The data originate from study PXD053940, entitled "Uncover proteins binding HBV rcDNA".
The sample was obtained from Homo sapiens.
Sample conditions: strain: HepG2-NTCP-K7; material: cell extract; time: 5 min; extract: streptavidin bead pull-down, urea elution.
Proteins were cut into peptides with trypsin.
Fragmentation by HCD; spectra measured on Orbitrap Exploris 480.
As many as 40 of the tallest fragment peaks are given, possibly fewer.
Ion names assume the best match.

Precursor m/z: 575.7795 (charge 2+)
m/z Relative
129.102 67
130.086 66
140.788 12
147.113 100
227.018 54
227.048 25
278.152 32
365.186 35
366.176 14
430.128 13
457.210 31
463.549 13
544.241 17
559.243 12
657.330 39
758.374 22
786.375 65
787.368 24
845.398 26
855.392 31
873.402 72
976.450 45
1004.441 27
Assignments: 147.113 -> y1 +K | 278.152 -> y2 +M | 365.186 -> y3 +S | 457.210 -> b3 +[+57.0215]-RQD | 544.241 -> b4 +S | 657.330 -> b5 +L | 786.375 -> b6 +E | 873.402 -> b7 +S | 1004.441 -> b8 +M | 129.102 -> y1-H2O | 130.086 -> y1-NH3 | 855.392 -> b7-H2O | 758.374 -> a6 | 976.450 -> a8
Assignment: [+57.0215]-RQDSLESMK
Reliability: 70%
Next best: none
Precursor neutral mass: 1149.544 Da